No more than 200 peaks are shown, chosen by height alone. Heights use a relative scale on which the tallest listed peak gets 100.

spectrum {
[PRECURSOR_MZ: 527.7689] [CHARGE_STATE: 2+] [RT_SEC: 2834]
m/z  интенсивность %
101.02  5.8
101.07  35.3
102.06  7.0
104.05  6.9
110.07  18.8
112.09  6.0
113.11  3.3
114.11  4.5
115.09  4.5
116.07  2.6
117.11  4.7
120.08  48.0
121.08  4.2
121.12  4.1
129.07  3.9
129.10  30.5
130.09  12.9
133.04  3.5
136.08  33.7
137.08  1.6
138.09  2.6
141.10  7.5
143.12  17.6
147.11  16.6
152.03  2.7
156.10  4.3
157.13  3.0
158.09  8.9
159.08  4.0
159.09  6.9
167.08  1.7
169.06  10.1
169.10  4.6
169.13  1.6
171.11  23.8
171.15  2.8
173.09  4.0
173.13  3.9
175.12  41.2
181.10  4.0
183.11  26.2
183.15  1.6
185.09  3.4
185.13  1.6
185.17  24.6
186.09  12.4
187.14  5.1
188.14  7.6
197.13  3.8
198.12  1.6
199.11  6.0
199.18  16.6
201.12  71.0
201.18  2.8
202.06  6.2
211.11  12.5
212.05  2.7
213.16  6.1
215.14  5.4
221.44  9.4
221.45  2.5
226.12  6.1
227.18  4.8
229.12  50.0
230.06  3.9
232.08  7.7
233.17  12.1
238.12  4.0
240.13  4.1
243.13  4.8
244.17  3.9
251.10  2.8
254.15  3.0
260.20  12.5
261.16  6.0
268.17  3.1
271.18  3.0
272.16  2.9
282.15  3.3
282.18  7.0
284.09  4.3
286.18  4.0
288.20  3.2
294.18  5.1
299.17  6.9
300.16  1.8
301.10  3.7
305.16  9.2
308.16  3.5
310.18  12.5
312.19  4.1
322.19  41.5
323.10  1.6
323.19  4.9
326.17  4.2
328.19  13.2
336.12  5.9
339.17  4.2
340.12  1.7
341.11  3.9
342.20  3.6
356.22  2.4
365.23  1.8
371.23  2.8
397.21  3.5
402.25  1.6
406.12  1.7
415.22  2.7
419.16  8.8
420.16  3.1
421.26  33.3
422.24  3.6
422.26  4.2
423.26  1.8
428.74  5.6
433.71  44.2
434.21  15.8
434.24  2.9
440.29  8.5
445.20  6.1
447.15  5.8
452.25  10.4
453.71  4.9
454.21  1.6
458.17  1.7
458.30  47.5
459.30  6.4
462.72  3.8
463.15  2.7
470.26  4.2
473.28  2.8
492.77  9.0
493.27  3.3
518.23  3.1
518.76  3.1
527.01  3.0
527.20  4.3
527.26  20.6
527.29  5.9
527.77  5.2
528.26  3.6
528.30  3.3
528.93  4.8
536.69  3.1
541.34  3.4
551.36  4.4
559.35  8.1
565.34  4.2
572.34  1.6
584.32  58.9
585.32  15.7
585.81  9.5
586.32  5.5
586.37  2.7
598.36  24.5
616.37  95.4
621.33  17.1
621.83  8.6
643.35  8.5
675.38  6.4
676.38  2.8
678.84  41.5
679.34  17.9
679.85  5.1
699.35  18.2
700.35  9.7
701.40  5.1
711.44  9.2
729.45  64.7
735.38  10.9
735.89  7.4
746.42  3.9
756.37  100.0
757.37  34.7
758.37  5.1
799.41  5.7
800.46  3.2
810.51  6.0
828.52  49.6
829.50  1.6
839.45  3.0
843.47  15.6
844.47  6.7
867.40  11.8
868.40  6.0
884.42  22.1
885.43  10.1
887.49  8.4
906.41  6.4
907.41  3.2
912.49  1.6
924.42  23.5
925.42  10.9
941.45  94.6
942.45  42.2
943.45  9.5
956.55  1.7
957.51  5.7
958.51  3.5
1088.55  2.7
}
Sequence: LGQGDYVFR
ID confidence: high
Modified residues: none
Molecular formula: C48H71N13O14
Cleavages seen: 8 of 8
Source protein: Patatin-like phospholipase domain-containing protein 6 (PNPLA6, Q8IY17)
Residues: 216-224
Observed mass: 1053.523 Da
Order taken from the database: none
Assignments: Imm-Q = 101.07; Imm-R-17 = 112.09; Imm-F = 120.08; Imm-F 13C = 121.08; Imm-Y = 136.08; Imm-Y 13C = 137.08; a2 = 143.12; y1-17 = 158.09; b2 = 171.11; y1 = 175.12; a3 = 271.18; b3-17 = 282.15; b3 = 299.17; y2-17 = 305.16; y2 = 322.19; y2 13C = 323.19; int. GDY = 336.12; b4-17 = 339.17; y3 = 421.26; y3 13C = 422.26; y3 13C2 = 423.26; y7-18^2 = 433.71; y7-18^2 13C = 434.21; y8-17^2 = 462.72; precursor-18^2 = 518.76; precursor^2 = 527.77; y4 = 584.32; y4 13C = 585.32; y5 = 699.35; y5 13C = 700.35; y6 = 756.37; y6 13C = 757.37; y6 13C2 = 758.37; y7-17 = 867.40; y7-17 13C = 868.40; y7 = 884.42; y7 13C = 885.43; y8-17 = 924.42; y8-17 13C = 925.42; y8 = 941.45; y8 13C = 942.45; y8 13C2 = 943.45

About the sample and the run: Species sampled: Homo sapiens. Conditions of this sample: material: kidney tissue; method: LC-MS/MS, Q Exactive HF. The peptides result from digestion with trypsin. Note that fragmentation was by HCD.